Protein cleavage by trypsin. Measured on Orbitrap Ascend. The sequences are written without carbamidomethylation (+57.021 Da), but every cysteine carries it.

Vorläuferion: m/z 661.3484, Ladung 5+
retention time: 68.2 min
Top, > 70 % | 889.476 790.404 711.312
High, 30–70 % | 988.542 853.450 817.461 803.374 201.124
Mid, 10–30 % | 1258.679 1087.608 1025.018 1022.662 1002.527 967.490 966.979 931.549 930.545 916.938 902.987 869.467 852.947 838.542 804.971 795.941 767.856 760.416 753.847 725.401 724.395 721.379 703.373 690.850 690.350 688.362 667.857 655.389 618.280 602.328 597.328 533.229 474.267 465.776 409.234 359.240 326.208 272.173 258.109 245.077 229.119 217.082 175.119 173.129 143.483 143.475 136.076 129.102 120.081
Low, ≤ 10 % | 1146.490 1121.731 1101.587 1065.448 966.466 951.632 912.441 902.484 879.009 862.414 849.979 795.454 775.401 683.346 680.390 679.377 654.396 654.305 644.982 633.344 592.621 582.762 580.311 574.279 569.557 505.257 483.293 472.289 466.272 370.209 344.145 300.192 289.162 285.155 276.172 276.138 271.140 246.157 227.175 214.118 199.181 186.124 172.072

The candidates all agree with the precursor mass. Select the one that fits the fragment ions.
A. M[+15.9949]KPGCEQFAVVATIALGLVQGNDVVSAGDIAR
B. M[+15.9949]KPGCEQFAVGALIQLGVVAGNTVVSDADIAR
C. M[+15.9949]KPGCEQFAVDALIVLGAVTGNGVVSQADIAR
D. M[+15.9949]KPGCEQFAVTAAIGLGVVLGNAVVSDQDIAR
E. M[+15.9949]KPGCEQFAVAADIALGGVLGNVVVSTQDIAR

Answer: E (M[+15.9949]KPGCEQFAVAADIALGGVLGNVVVSTQDIAR).

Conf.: 90%
Ion assignments: 120.081 [immonium F], 175.119 [y1], 214.118 [internal GGV], 246.157 [y2], 258.109 [internal AAD], 271.140 [internal GNV], 276.138 [b2], 285.155 [internal LGN], 359.240 [y3], 370.209 [internal GNVV], 474.267 [y4], 533.229 [b9(2+)], 582.762 [b10(2+)], 602.328 [y5], 618.280 [b11(2+)], 703.373 [y6], 711.312 [b13(2+)], 767.856 [b14(2+)], 790.404 [y7], 803.374 [b15(2+)], 889.476 [y8], 916.938 [b18(2+)], 966.466 [b19(2+)], 988.542 [y9], 1065.448 [b9], 1087.608 [y10], 1258.679 [y12]